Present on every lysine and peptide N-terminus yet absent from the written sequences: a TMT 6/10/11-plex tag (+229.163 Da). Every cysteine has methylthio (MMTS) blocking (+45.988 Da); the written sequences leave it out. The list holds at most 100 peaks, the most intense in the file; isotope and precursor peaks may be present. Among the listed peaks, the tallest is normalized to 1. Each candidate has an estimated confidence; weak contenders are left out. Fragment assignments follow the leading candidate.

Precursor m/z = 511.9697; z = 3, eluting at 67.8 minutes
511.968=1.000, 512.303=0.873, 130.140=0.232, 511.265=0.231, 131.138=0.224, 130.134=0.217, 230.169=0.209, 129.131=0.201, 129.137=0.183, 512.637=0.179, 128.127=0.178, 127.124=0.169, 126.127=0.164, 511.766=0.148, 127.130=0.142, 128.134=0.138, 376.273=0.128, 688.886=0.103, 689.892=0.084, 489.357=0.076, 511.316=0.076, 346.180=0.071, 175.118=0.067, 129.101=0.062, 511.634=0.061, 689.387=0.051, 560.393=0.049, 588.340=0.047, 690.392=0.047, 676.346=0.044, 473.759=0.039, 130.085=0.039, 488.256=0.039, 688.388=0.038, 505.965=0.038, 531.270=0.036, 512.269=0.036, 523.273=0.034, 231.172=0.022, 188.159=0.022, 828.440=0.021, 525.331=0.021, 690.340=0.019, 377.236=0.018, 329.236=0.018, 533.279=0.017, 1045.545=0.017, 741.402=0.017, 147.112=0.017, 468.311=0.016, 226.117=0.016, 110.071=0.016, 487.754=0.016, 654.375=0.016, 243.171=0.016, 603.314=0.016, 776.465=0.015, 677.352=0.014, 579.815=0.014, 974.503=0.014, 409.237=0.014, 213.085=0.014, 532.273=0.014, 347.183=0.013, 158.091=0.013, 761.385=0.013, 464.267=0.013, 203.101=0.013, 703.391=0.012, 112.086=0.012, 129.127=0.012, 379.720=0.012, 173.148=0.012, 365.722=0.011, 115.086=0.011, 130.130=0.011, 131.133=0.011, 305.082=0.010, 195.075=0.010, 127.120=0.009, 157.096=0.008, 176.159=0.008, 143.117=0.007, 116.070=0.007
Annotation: 376.273 y1 +K | 489.357 y2 +L | 560.393 y3 +A | 776.465 y5 +SE | 329.236 b1 +V | 243.171 b2^2 +R | 379.720 b5^2 +GES | 974.503 b7 +SE | 487.754 b7^2 | 1045.545 b8 +A | 523.273 b8^2 | 579.815 b9^2 +L | 488.256 y7-17^2 | 468.311 b2-17 | 525.331 b3-17 | 654.375 b4-17 | 741.402 b5-17 | 828.440 b6-17 | 505.965 precursor-18^3 | 511.968 precursor^3 | 112.086 imm(R-17) | 230.169 intact tag | 126.127 reporter ion | 127.120 reporter ion | 127.124 reporter ion | 127.130 reporter ion | 128.127 reporter ion | 128.134 reporter ion | 129.127 reporter ion | 129.131 reporter ion | 129.137 reporter ion | 130.130 reporter ion | 130.134 reporter ion | 130.140 reporter ion | 131.133 reporter ion | 131.138 reporter ion | 231.172 intact tag M+1 | 512.303 precursor^3 M+1 | 512.637 precursor^3 M+2
Peptide matches: {"VRGESSEALK": "firm"}
Theoretical neutral mass: 1532.8928 Da; Mass error: -3.6 ppm; Intensity explained: 74%; Residues the ladder does not order: G3-S5, S6-E7

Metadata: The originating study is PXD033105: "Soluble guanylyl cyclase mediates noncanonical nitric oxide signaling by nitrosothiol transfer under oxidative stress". The study's record names Mus musculus and Rattus norvegicus. Proteins were subjected to digestion with trypsin. The mass spectrometer used for acquisition was Q Exactive HF.